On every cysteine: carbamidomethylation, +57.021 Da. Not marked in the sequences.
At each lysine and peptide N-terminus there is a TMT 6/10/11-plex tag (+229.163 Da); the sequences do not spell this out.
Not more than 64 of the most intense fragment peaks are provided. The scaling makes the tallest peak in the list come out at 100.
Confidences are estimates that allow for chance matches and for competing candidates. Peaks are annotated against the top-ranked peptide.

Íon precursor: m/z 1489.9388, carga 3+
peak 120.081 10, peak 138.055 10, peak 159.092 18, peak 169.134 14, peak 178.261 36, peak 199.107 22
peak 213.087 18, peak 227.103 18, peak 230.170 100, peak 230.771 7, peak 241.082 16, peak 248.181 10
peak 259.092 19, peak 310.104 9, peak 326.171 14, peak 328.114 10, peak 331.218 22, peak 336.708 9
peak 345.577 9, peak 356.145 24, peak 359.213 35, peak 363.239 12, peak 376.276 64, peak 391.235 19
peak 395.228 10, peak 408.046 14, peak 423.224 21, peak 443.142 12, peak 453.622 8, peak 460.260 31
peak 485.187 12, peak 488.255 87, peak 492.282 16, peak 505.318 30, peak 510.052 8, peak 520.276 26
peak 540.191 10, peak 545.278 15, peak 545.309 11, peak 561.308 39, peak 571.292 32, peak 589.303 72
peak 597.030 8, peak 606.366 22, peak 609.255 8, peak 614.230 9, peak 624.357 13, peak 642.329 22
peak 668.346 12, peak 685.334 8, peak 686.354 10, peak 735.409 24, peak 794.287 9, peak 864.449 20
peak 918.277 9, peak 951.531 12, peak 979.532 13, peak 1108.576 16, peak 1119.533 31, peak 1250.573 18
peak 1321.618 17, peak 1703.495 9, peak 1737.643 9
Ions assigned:
- 159.092: imm W
- 199.107: internal TP
- 227.103: internal EP
- 230.170: whole tag
- 241.082: internal EE-H2O
- 259.092: internal EE
- 326.171: internal PVE
- 331.218: a1
- 356.145: internal EPE
- 359.213: b1
- 376.276: y1
- 391.235: internal PPPV
- 423.224: internal PPVE
- 460.260: a2
- 485.187: internal EPEE
- 488.255: b2
- 505.318: y2
- 520.276: internal PPPVE
- 561.308: a3
- 571.292: b3-H2O
- 589.303: b3
- 606.366: y3
- 609.255: y8^2
- 614.230: internal PEEEE
- 668.346: b4-H2O
- 686.354: b4
- 735.409: y4
- 864.449: y5
- 951.531: a7
- 979.532: b7
- 1108.576: b8
- 1119.533: y8-H3PO4
- 1250.573: y9-H3PO4
- 1321.618: y10-H3PO4
Ranked matches:
  EETPPPVEPEEEEDT[+79.9663]EDAGLDDWEAMAS[+79.9663]DEETEK isolated at M+1 (0.90)
Mods: phosphorylation on T15 and phosphorylation on S28
Calculated monoisotopic mass: 4465.8011 Da
Share of listed intensity explained: 73%
Bond coverage: 12 of 33
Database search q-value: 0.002
Protein match: Eukaryotic translation initiation factor 5B (EIF5B, O60841)
Location: 484-517
Taxon: Homo sapiens
Order taken from the database: P5-V7, P9-M26, A27-D29

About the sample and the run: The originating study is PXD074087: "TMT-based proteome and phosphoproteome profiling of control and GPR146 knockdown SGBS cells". The sample was obtained from Homo sapiens. The study asks how the orphan receptor GPR146 shapes protein abundance and phosphorylation signalling in human SGBS preadipocytes. Control and GPR146 knockdown cells (three replicates each) were multiplexed with TMT6plex and analysed as total proteome input and as TiO2-enriched phosphopeptides, each fractionated by high-pH reversed phase. Enzyme used for proteolysis: trypsin. The fragmentation method was HCD, and the measurements were made on Orbitrap Fusion Lumos.